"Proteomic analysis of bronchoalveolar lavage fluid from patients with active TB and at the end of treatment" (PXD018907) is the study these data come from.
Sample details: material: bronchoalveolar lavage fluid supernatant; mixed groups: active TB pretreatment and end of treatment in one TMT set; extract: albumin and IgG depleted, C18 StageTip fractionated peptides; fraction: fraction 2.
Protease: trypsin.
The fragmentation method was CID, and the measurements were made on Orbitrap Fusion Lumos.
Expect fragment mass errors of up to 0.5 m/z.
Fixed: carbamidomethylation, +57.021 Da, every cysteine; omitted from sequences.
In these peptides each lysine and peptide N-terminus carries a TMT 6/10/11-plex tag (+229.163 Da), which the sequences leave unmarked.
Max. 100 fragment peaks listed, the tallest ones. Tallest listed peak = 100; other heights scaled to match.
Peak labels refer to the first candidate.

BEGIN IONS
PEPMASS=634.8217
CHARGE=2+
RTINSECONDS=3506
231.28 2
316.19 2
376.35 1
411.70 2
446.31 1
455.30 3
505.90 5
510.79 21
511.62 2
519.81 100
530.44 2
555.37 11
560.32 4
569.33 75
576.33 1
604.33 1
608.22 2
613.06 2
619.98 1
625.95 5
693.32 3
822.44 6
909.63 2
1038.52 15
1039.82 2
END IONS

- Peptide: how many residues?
  8 amino acid residues.

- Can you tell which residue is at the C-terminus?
  Leucine or isoleucine, L/I.

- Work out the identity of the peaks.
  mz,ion
519.81,b6^2
569.33,b7^2
510.79,b6-H2O^2
1038.52,b6
822.44,b4
625.95,parent-H2O^2
455.30,b5^2
693.32,b3
909.63,b5
231.28,y2

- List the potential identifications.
  HYYESEVL (prob. 0.99)

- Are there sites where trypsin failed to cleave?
  None.

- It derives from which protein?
  Corticosteroid-binding globulin (SERPINA6, P08185), residues 149 to 156.